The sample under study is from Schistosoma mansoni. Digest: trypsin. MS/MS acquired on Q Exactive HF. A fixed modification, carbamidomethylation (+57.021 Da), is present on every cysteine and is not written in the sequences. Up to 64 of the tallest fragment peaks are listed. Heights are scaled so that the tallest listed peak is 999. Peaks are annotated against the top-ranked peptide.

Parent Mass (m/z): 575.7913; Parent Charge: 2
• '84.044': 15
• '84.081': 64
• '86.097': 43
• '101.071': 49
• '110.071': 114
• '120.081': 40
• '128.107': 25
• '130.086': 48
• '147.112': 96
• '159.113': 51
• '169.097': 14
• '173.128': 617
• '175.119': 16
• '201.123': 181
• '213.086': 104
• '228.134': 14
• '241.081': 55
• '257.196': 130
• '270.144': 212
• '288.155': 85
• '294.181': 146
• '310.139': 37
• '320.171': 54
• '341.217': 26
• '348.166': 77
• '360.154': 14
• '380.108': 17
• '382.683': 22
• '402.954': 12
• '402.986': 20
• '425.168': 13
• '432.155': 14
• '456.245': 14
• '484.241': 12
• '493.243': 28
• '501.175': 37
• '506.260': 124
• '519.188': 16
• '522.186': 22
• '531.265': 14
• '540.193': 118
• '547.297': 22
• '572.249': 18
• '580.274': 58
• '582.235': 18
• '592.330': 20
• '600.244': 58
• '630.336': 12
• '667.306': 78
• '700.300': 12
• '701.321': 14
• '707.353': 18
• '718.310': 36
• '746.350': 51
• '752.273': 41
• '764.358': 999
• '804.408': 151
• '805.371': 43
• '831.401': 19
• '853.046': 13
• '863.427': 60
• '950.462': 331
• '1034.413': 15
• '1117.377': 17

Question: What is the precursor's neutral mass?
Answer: Using (m/z − 1.00728) × 2, the mass is 1149.568 Da.

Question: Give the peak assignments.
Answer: 147.112 y1+ +K, 493.243 y4+ +CSV, 580.274 y5+ +S, 667.306 y6+ +S, 764.358 y7+ +P, 382.683 y7++, 863.427 y8+ +V, 950.462 y9+ +S, 201.123 b2+ +TV, 288.155 b3+ +S, 130.086 y1-NH3+, 746.350 y7-H2O+, 270.144 b3-H2O+, 173.128 a2+, 432.155 int(PSSC), 519.188 int(PSSCS), 84.081 imm. K-NH3

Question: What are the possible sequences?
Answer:
* TVSVPSSCSVK	0.99